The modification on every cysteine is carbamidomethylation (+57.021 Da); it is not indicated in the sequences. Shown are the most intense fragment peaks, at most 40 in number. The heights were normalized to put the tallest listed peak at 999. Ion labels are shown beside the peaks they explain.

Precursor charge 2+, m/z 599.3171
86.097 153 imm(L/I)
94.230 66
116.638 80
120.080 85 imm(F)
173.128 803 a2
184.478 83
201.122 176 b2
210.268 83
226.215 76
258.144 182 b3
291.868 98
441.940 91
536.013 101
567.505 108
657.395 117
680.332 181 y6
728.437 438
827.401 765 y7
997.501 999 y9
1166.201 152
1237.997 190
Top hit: TVGLFTYGSPR
P(correct): 0.90
Modified residues: none; Chemical formula: C55H84N14O16; Calculated mass: 1196.6190 Da; Precursor error: +0.6 ppm; Backbone bonds with an ion: 4 of 10; Taxon: Paramecium tetraurelia; Observed mass: 1196.620 Da

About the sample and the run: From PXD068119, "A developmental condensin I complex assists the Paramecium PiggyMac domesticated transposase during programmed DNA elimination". organism=Paramecium tetraurelia. Digestion: trypsin. Spectra from timsTOF Pro 2.